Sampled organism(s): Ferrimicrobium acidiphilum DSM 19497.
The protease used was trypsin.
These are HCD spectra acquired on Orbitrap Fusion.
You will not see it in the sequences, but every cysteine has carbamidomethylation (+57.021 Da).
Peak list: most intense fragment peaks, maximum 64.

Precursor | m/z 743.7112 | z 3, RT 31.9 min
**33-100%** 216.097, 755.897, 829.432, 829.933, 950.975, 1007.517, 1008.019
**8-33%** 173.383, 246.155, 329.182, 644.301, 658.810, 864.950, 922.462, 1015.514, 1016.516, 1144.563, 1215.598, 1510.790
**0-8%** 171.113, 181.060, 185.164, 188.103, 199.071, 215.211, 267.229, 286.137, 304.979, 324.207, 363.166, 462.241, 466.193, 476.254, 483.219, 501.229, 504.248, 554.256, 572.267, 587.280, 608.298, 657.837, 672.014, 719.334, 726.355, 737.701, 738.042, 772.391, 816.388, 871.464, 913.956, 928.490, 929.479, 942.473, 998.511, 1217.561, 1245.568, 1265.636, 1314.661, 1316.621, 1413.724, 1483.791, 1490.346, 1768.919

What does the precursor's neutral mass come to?
2228.112 Da, the result of (m/z minus 1.00728) times 3.

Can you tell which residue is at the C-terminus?
Arginine, symbol R.

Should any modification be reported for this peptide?
None to report.

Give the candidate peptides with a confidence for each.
{"SQLGDAFPVVAESGVKGPEDAR": "near certain"}

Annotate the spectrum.
171.113 (internal LG); 188.103 (a2); 199.071 (b2-NH3); 216.097 (b2); 246.155 (y2); 329.182 (b3); 483.219 (b5-H2O); 501.229 (b5); 554.256 (b6-H2O); 572.267 (b6); 587.280 (y5); 608.298 (y12²⁺); 644.301 (y6); 657.837 (y13²⁺); 672.014 (y20³⁺); 719.334 (b7); 737.701 (prec-H2O³⁺); 738.042 (prec-NH3³⁺); 755.897 (y15²⁺); 772.391 (y7); 816.388 (b8); 829.432 (y16²⁺); 829.933 (y16²⁺ M+1); 864.950 (y17²⁺); 871.464 (y8); 913.956 (y18-NH3²⁺); 922.462 (y18²⁺); 928.490 (y9); 950.975 (y19²⁺); 998.511 (y20-H2O²⁺); 1007.517 (y20²⁺); 1008.019 (y20²⁺ M+1); 1015.514 (y10); 1016.516 (y10 M+1); 1144.563 (y11); 1215.598 (y12); 1314.661 (y13); 1413.724 (y14); 1510.790 (y15)